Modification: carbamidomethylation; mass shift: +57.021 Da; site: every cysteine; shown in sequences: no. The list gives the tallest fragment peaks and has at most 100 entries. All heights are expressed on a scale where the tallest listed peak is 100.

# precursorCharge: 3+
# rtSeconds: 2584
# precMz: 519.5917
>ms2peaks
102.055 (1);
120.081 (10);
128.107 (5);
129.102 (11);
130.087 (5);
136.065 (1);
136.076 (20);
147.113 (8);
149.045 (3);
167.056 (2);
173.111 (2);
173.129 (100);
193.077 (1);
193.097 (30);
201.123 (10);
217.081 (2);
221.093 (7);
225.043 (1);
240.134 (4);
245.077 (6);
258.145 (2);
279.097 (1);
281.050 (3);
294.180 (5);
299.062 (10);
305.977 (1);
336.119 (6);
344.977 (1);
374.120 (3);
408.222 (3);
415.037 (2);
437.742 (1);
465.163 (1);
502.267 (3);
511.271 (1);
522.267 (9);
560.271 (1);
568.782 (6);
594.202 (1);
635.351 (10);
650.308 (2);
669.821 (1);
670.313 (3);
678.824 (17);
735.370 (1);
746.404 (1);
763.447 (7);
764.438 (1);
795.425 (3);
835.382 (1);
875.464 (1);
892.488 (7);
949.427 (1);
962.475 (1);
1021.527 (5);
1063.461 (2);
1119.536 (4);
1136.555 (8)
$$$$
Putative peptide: SLGYDEEKINNFK (confident)
PTMs: none | Formula: C69H105N17O24 | Error: +0.9 ppm | Intensity explained: 88% | Backbone bonds with an ion: 12 of 12 | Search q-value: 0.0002 | Protein: (R)-2-hydroxy-4-methylpentanoate CoA-transferase (hadA, Q5U921) | Protein's organism: Clostridioides difficile | Neutral mass: 1555.753 Da
Fragment matches:
- 102.055: E immonium
- 120.081: F immonium
- 129.102: y1-H2O
- 130.087: y1-NH3
- 136.076: Y immonium
- 147.113: y1
- 173.129: a2
- 193.097: internal GY-CO
- 201.123: b2
- 217.081: internal DE-CO
- 221.093: internal GY
- 240.134: b3-H2O
- 245.077: internal DE
- 258.145: b3
- 279.097: internal YD
- 294.180: y2
- 336.119: internal GYD
- 374.120: internal DEE
- 408.222: y3
- 437.742: y7-H2O²⁺
- 465.163: internal GYDE
- 502.267: y8-H2O²⁺
- 511.271: y8²⁺
- 522.267: y4
- 560.271: y9-NH3²⁺
- 568.782: y9²⁺
- 635.351: y5
- 650.308: y10²⁺
- 669.821: y11-H2O²⁺
- 670.313: y11-NH3²⁺
- 678.824: y11²⁺
- 735.370: y12²⁺
- 763.447: y6
- 875.464: y7-NH3
- 892.488: y7
- 1021.527: y8
- 1119.536: y9-NH3
- 1136.555: y9

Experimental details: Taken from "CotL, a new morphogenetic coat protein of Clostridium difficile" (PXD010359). The material is from Clostridioides difficile 630. Sample conditions: strain: 630; material: spores; extract: total spore proteins, urea 8 M. Cleavage enzyme: trypsin. The fragmentation method was HCD, and the measurements were made on Q Exactive HF.